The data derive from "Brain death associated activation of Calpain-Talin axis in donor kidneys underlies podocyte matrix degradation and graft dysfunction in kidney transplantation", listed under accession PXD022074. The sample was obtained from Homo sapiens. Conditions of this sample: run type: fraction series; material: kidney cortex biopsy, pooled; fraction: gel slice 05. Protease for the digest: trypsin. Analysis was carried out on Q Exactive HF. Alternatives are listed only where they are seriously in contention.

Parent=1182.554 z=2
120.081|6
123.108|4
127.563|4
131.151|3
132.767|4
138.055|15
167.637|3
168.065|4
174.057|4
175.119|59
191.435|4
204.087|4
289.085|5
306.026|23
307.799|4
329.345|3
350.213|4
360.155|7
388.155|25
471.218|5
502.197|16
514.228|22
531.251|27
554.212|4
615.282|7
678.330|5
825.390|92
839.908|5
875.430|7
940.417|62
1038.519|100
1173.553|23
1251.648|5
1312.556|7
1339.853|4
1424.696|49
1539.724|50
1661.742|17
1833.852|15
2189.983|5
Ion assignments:
175.12 → y1
531.25 → y5
678.33 → y6
825.39 → y7
940.42 → y8
1312.56 → y11
839.91 → y14++
875.43 → y15++
1038.52 → y18++
174.06 → b1
289.09 → b2
388.16 → b3
502.20 → b4
615.28 → b5
1424.70 → b12
1539.72 → b13
1833.85 → b15
2189.98 → b19
514.23 → y5-NH3
360.16 → a3
1173.55 → precursor-H2O++
120.08 → immonium F
Putative IDs:
#1 [+42.0106]-MDVNIAPLRAWDDFFPGSDR, probability 0.99
Modified residues: acetylation on the N-terminus; Elemental formula: C106H154N28O32S; Share of listed intensity explained: 84%; Backbone bonds with an ion: 12 of 19; Species: Homo sapiens; Stretches of unproven order: P7-R9, A10-D12, P16-D19